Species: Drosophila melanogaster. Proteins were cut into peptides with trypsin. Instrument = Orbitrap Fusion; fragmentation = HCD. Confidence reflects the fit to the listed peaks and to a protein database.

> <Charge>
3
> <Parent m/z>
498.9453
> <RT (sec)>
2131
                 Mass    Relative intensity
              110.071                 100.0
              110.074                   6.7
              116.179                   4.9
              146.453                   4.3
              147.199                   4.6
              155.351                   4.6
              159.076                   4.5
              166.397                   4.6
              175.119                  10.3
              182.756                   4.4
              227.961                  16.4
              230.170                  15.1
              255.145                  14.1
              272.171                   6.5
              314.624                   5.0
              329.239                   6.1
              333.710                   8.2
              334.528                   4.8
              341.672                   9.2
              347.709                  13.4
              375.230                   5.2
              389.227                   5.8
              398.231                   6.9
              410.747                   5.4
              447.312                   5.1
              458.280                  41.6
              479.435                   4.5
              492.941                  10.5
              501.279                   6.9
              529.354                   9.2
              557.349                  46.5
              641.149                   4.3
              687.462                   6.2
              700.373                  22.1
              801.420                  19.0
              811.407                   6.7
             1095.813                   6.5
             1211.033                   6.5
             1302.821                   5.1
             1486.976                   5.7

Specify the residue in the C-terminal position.
Arginine, R.

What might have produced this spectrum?
(tmt)-VEVHTAQTQPR - 99%

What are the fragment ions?
110.071 [immonium H]; 175.119 [y1]; 230.170 [whole tag]; 255.145 [y2-NH3]; 272.171 [y2]; 329.239 [b1]; 347.709 [b4++]; 389.227 [b5-H2O++]; 398.231 [b5++]; 458.280 [b2]; 492.941 [precursor-H2O+++]; 501.279 [y4]; 529.354 [a3]; 557.349 [b3]; 700.373 [y6]; 801.420 [y7]

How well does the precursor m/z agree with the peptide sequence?
Calculated m/z: 498.9457; error: -0.8 ppm.